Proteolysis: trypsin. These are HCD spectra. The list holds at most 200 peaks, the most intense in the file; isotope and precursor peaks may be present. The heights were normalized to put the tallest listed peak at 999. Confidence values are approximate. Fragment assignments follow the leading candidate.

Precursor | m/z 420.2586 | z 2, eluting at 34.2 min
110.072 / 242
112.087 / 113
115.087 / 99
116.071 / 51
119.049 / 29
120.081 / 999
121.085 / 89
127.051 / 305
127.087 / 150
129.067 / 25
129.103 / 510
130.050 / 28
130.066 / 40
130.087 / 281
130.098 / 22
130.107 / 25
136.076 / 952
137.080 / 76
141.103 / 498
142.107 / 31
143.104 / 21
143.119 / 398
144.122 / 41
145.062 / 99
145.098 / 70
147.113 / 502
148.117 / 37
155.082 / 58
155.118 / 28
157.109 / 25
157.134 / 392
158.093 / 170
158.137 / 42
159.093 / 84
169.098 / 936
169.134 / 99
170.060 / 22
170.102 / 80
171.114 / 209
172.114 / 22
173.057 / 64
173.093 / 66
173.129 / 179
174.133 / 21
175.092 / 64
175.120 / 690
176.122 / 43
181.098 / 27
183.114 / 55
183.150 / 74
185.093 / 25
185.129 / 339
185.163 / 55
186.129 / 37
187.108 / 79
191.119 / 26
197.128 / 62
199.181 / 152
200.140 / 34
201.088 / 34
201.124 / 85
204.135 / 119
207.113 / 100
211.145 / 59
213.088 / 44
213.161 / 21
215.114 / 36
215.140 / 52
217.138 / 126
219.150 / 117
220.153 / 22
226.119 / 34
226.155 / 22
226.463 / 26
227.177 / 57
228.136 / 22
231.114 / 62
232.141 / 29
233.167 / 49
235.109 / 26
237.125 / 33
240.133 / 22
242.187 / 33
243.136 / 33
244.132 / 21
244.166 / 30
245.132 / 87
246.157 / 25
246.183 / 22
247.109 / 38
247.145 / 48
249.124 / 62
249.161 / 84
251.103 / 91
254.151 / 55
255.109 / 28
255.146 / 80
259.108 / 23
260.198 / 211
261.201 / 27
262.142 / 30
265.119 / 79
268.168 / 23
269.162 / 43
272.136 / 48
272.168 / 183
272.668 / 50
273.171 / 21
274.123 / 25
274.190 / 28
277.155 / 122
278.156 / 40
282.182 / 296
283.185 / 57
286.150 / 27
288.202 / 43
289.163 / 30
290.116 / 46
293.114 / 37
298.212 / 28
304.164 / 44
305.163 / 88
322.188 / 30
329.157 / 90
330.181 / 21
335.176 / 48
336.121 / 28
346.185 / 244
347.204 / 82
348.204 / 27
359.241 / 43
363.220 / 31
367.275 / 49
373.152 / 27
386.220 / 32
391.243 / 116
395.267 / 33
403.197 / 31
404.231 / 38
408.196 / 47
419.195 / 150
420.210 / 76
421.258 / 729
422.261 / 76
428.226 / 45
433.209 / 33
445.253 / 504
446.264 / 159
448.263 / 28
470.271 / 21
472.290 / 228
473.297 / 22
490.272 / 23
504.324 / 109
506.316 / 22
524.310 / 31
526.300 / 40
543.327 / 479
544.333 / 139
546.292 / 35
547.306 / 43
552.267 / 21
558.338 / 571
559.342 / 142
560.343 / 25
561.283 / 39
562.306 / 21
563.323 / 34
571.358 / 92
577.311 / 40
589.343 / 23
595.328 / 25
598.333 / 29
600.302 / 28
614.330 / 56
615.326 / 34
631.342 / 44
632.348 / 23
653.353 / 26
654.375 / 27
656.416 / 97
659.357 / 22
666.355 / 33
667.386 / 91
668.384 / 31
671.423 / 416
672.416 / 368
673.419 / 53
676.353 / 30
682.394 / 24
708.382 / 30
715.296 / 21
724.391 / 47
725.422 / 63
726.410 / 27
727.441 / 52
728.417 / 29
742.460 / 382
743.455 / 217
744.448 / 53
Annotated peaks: y1 = 175.120, y2 = 232.141, y3 = 289.163, y4 = 346.185, y5 = 445.253, y6 = 558.338, y7 = 671.423, y8 = 742.460, b2 = 169.098, b3 = 282.182, b4 = 395.267, y1-H2O = 157.109, y1-NH3 = 158.093, y2-NH3 = 215.114, y3-NH3 = 272.136, y4-NH3 = 329.157, y5-NH3 = 428.226, y8-NH3^2 = 363.220, a2 = 141.103, a4 = 367.275, int(AII) = 298.212, imm(R-NH3) = 112.087, a2 isotope = 142.107, b2 isotope = 170.102, y1 isotope = 176.122, b3 isotope = 283.185, y6 isotope = 559.342, y6 2nd isotope = 560.343
Peptide call: PAIIVGGGR [99%]
Calculated monoisotopic mass: 838.5025 Da
Precursor mass error: +0.2 ppm
Matched intensity: 27%
Termini: one end was not made by the enzyme